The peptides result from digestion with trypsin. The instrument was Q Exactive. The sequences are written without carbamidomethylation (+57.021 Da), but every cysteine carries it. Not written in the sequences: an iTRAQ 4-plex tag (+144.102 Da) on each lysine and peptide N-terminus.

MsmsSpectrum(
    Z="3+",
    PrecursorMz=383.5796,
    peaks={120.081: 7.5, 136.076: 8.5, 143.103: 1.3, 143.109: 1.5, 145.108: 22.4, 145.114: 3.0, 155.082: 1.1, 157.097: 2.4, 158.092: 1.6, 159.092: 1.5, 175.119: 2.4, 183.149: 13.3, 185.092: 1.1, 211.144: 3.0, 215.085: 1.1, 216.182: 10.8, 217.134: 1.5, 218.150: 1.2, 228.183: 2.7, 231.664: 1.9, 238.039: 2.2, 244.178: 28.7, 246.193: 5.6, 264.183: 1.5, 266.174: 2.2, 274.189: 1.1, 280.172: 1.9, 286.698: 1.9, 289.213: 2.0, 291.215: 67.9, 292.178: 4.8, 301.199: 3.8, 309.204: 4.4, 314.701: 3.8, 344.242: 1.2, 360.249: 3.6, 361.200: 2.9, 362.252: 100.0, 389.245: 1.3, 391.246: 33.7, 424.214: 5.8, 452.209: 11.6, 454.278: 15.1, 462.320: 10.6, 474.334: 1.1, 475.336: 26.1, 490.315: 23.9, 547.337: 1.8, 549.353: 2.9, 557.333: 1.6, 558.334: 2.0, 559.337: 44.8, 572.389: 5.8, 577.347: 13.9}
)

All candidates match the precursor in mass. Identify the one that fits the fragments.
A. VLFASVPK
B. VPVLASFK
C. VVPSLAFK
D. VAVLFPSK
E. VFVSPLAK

E; VFVSPLAK. How many b and y ions match? 2 for A, 2 for B, 2 for C, 2 for D and 9 for E.

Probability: 99%
Identified fragments: 362.252 y2; 291.215 y1; 559.337 b4-H2O; 391.246 b2; 244.178 b1; 475.336 y3; 490.315 b3; 145.108 whole tag; 577.347 b4; 183.149 internal-PL-CO; 216.182 a1; 462.320 a3; 120.081 imm F; 572.389 y4; 211.144 internal-PL; 549.353 a4; 157.097 internal-SP-CO; 286.698 y4++; 344.242 y2-H2O; 274.189 y1-NH3; 185.092 internal-SP